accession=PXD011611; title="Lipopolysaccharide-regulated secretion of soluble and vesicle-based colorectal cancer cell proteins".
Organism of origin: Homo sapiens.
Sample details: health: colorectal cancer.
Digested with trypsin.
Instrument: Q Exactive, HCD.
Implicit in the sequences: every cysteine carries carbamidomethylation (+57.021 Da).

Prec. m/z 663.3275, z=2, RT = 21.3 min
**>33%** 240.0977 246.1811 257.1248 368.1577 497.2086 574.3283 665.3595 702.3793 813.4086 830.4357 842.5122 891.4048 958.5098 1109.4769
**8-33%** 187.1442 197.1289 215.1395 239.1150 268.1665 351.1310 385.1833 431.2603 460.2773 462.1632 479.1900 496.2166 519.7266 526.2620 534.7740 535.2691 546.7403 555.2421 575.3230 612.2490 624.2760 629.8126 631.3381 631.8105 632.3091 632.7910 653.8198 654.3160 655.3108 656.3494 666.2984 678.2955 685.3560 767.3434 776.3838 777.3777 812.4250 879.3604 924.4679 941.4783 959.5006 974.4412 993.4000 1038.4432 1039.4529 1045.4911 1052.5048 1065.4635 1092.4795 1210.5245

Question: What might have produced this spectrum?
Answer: [-17.0265]-QQQQQQNDVVK [secure, 99%]

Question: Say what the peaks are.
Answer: 240.0977 (b2), 246.1811 (y2), 257.1248 (internal QQ), 351.1310 (b3-17), 368.1577 (b3), 385.1833 (internal QQQ), 460.2773 (y4), 479.1900 (b4-17), 496.2166 (b4), 534.7740 (y9-18^2), 535.2691 (y9-17^2), 574.3283 (y5), 624.2760 (b5), 654.3160 (precursor-18^2), 685.3560 (y6-17), 702.3793 (y6), 812.4250 (y7-18), 813.4086 (y7-17), 830.4357 (y7), 941.4783 (y8-17), 958.5098 (y8)
Looks chimeric with: ITAM[+15.9949]DTEDQGVK (2+), giving 215.1395 (b2), 431.2603 (y4), 776.3838 (y7), 891.4048 (y8), 1038.4432 (y9), 1109.4769 (y10), 1210.5245 (y11)